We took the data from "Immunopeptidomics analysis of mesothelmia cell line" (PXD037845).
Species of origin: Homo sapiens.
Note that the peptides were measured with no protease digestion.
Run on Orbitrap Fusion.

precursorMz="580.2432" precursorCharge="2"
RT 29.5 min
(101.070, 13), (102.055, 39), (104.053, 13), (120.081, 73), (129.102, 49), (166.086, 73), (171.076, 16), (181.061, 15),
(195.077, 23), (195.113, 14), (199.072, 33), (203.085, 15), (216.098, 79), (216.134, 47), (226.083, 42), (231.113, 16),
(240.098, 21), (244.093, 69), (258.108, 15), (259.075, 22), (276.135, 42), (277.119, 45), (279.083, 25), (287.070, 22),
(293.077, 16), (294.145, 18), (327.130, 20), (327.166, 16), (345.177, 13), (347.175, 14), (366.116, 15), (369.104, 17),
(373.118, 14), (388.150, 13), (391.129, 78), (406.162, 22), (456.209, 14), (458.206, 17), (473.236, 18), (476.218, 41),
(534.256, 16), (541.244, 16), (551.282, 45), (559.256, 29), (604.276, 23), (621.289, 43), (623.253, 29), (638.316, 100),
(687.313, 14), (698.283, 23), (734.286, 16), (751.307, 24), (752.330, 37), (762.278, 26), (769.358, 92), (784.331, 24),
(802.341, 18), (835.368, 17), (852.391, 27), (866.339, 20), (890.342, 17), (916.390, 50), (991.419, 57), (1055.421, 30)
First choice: NEM(+15.99)MSKEQF
Est. probability: 99%
Other contenders: nothing close
Explained intensity: 67% | Backbone bonds with an ion: 6 of 8 | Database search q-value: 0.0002 | Protein match: Nuclear factor erythroid 2-related factor 2 (NFE2L2, Q16236) | Measured neutral mass: 1158.472 Da
Labelled peaks: y1 166.086 | y2 294.145 | y4 551.282 | y5 638.316 | y6 769.358 | y7 916.390 | b2 244.093 | b3 391.129 | b7 866.339 | y2-18 276.135 | y2-17 277.119 | y3-17 406.162 | y4-17 534.256 | y5-17 621.289 | y6-17 752.330 | y7-64 852.391 | b2-18 226.083 | b3-64 327.130 | b3-18 373.118 | b7-64 802.341 | a2 216.098 | int(SK) 216.134 | int(EQ-18) 240.098 | int(EQ) 258.108 | int(M(+15.99)M) 279.083 | int(SKE-18) 327.166 | int(SKE) 345.177 | int(MSK) 347.175 | int(M(+15.99)MS) 366.116 | int(SKEQ) 473.236 | int(MSKE) 476.218 | immonium Q 101.070 | immonium E 102.055 | immonium M 104.053 | immonium F 120.081